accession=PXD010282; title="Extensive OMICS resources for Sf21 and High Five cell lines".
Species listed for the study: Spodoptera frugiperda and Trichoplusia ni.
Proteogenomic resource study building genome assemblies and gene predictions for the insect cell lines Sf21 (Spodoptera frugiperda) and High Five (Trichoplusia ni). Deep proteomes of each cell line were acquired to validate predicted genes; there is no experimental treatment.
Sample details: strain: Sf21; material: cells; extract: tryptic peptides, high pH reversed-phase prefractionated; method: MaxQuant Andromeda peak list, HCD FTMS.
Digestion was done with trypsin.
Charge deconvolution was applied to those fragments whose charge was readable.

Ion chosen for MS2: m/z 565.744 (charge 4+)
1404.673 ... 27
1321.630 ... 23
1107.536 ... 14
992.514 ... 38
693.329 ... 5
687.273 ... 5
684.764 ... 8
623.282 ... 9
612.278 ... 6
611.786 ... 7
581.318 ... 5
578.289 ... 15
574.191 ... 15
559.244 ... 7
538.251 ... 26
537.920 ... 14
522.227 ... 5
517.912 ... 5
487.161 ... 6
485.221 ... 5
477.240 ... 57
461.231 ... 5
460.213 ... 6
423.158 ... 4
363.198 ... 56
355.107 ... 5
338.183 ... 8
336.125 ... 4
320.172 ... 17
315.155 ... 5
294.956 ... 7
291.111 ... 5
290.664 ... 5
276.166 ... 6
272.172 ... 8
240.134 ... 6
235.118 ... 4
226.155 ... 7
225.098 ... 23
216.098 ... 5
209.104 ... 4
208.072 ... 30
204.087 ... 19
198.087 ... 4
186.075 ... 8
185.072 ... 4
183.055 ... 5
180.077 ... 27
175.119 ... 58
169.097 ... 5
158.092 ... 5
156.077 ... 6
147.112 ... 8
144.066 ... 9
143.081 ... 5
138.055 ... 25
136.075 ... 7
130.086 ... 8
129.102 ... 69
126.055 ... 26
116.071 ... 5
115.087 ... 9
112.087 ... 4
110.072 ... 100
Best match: ISHM[Oxidation]SDPTQHSESDNTNSTR
Estimated confidence: 0.90
Mods: oxidation on M4
Calculated monoisotopic mass: 2258.9458 Da
Matched intensity: 38%
Cleavages seen: 8 of 19
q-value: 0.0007
Precursor neutral mass: 2258.947 Da
Order not fixed by the main ion series: I1-H3, S5-D6, P7-N15
What each peak is:
1404.673 ... 27 [?]
1321.630 ... 23 [?]
1107.536 ... 14 [?]
992.514 ... 38 [?]
693.329 ... 5 [?]
687.273 ... 5 [b6]
684.764 ... 8 [?]
623.282 ... 9 [b6-CH4SO]
612.278 ... 6 [?]
611.786 ... 7 [?]
581.318 ... 5 [?]
578.289 ... 15 [y5]
574.191 ... 15 [?]
559.244 ... 7 [?]
538.251 ... 26 [?]
537.920 ... 14 [?]
522.227 ... 5 [?]
517.912 ... 5 [?]
487.161 ... 6 [internal HM[Oxidation]SD]
485.221 ... 5 [b4]
477.240 ... 57 [y4]
461.231 ... 5 [?]
460.213 ... 6 [y4-NH3]
423.158 ... 4 [?]
363.198 ... 56 [y3]
355.107 ... 5 [?]
338.183 ... 8 [b3]
336.125 ... 4 [?]
320.172 ... 17 [b3-H2O]
315.155 ... 5 [?]
294.956 ... 7 [?]
291.111 ... 5 [?]
290.664 ... 5 [?]
276.166 ... 6 [y2]
272.172 ... 8 [?]
240.134 ... 6 [?]
235.118 ... 4 [?]
226.155 ... 7 [?]
225.098 ... 23 [?]
216.098 ... 5 [?]
209.104 ... 4 [?]
208.072 ... 30 [?]
204.087 ... 19 [?]
198.087 ... 4 [?]
186.075 ... 8 [?]
185.072 ... 4 [?]
183.055 ... 5 [?]
180.077 ... 27 [?]
175.119 ... 58 [y1]
169.097 ... 5 [?]
158.092 ... 5 [y1-NH3]
156.077 ... 6 [?]
147.112 ... 8 [?]
144.066 ... 9 [?]
143.081 ... 5 [?]
138.055 ... 25 [?]
136.075 ... 7 [?]
130.086 ... 8 [?]
129.102 ... 69 [?]
126.055 ... 26 [?]
116.071 ... 5 [?]
115.087 ... 9 [?]
112.087 ... 4 [imm R-NH3]
110.072 ... 100 [imm H]